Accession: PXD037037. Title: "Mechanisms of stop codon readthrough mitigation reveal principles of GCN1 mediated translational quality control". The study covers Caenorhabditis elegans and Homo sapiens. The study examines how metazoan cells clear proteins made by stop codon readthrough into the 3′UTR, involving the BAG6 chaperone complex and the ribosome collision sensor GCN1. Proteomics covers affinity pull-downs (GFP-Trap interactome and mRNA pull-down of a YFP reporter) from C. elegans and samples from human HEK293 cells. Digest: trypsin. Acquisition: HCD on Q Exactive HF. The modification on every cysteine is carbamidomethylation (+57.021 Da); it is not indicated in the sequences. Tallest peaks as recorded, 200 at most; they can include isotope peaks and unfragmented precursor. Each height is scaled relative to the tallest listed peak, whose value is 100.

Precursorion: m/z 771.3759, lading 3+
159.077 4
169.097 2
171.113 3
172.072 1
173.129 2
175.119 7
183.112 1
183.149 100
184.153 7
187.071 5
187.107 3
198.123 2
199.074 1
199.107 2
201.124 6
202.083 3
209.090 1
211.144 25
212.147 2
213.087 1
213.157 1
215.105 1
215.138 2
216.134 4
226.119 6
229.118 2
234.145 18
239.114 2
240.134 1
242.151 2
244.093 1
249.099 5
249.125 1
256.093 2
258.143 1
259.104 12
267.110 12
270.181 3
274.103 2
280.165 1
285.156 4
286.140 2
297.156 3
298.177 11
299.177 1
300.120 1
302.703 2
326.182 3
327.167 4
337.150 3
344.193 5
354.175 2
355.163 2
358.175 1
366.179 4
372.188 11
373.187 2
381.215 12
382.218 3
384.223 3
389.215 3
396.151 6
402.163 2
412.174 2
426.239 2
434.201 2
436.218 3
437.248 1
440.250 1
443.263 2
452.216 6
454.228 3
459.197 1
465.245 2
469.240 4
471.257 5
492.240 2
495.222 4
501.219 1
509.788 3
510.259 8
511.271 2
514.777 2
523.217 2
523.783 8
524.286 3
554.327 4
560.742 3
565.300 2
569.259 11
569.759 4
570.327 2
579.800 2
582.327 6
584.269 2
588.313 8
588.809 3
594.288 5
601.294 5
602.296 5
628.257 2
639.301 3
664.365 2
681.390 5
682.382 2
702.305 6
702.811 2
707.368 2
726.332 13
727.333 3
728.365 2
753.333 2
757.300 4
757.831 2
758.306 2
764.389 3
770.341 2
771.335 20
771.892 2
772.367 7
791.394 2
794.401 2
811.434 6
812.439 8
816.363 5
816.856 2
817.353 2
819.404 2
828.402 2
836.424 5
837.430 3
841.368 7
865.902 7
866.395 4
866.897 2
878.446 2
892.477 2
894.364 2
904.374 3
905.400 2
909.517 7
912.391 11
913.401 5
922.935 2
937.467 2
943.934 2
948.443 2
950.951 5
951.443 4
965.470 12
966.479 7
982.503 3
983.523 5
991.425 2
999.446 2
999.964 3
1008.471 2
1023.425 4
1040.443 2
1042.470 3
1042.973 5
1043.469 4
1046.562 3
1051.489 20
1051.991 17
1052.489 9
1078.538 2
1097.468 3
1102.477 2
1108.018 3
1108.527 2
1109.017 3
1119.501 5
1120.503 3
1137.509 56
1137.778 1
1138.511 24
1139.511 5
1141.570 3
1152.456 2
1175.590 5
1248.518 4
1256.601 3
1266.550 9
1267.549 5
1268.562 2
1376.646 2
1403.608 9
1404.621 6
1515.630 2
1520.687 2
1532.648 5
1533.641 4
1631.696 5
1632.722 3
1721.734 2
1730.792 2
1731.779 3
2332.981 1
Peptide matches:
1. PISNGIVVEHEPQADSEEFSK (0.99)
Theoretical neutral mass: 2311.0968 Da
Mass error: +3.9 ppm
Bonds covered: 19 of 20
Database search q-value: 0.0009
Order not fixed by the main ion series: S20-K21
Explained peaks: {"159.077": "int AD-CO", "171.113": "int GI", "172.072": "int NG", "173.129": "int IS-CO", "183.112": "int IS-H2O", "183.149": "a2", "184.153": "a2 isotope", "187.071": "int AD", "198.123": "int PQ-CO", "201.124": "int IS", "202.083": "int SN", "211.144": "b2", "212.147": "b2 isotope", "216.134": "y2-H2O", "226.119": "int PQ", "229.118": "int VE", "234.145": "y2", "239.114": "int EH-CO", "249.099": "int EH-H2O", "256.093": "int ADS-H2O", "259.104": "int SNG", "267.110": "int EH", "270.181": "a3", "274.103": "int ADS", "280.165": "b3-H2O", "285.156": "int NGI", "297.156": "int PQA", "298.177": "b3", "299.177": "b3 isotope", "337.150": "int EPQ-H2O", "355.163": "int EPQ", "366.179": "int VEH", "372.188": "int ISNG", "381.215": "y3", "382.218": "y3 isotope", "384.223": "int NGIV", "396.151": "int EHE", "402.163": "int QADS", "412.174": "y7-H2O^2", "452.216": "b5-NH3", "465.245": "int VVEH", "469.240": "b5", "492.240": "y4-H2O", "495.222": "int VEHE", "510.259": "y4", "514.777": "b10-H2O^2", "523.783": "b10^2", "524.286": "b10^2 isotope", "554.327": "a6", "560.742": "y10-NH3^2", "565.300": "b6-NH3", "569.259": "y10^2", "569.759": "y10^2 isotope", "579.800": "b11-NH3^2", "582.327": "b6", "588.313": "b11^2", "588.809": "b11^2 isotope", "628.257": "int PQADSE", "639.301": "y5", "664.365": "b7-NH3", "681.390": "b7", "702.305": "y12^2", "702.811": "y12^2 isotope", "726.332": "y6", "727.333": "y6 isotope", "757.831": "y13-H2O^2", "816.363": "y14^2", "828.402": "b16-H2O^2", "841.368": "y7", "865.902": "y15^2", "892.477": "b9-NH3", "909.517": "b9", "912.391": "y8", "913.401": "y8 isotope", "950.951": "y17^2", "999.446": "y18-NH3^2", "1023.425": "y9-NH3", "1040.443": "y9", "1042.470": "y19-H2O^2", "1042.973": "y19-NH3^2", "1043.469": "y19-NH3^2 isotope", "1046.562": "b10", "1051.489": "y19^2", "1051.991": "y19^2 isotope", "1052.489": "y19^2 2nd isotope", "1108.018": "y20^2", "1108.527": "y20^2 isotope", "1119.501": "y10-H2O", "1120.503": "y10-H2O isotope", "1137.509": "y10", "1138.511": "y10 isotope", "1139.511": "y10 2nd isotope", "1175.590": "b11", "1248.518": "y11-H2O", "1266.550": "y11", "1267.549": "y11 isotope", "1268.562": "y11 2nd isotope", "1403.608": "y12", "1404.621": "y12 isotope", "1515.630": "y13-NH3", "1532.648": "y13", "1533.641": "y13 isotope", "1631.696": "y14", "1730.792": "y15"}